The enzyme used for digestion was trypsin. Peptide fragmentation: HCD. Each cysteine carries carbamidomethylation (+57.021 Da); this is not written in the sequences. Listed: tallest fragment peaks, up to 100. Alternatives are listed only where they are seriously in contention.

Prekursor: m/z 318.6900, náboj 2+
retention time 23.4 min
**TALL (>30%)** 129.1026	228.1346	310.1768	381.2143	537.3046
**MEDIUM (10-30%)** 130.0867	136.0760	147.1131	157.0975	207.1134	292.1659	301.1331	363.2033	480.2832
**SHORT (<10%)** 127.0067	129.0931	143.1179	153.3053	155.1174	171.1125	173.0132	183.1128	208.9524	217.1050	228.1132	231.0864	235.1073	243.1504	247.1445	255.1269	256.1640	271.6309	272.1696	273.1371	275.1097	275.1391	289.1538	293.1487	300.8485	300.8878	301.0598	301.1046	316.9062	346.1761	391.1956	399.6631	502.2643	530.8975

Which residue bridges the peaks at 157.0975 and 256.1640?
Delta = 99.0665; match: valine (V) (residue mass 99.0684).

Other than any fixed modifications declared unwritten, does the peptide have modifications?
No.

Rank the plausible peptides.
VGVAYK (prob. 98%)

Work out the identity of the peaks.
  147.11 y1
  310.18 y2
  381.21 y3
  480.28 y4
  537.30 y5
  157.10 b2
  256.16 b3
  130.09 y1-NH3
  292.17 y2-H2O
  293.15 y2-NH3
  363.20 y3-H2O
  129.10 a2
  143.12 internal VA-CO
  171.11 internal VA
  207.11 internal AY-CO
  228.13 internal GVA
  235.11 internal AY
  391.20 internal GVAY
  136.08 Imm-Y

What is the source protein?
Adenylosuccinate synthetase isozyme 2 (ADSS2, P30520), residues 374 to 379; number of other genes with the same peptide: 1.

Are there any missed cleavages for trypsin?
No missed cleavages.

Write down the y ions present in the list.
y1, y2, y3, y4 and y5.

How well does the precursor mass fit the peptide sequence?
The mass error is +1.9 ppm, as the calculated m/z is 318.6894.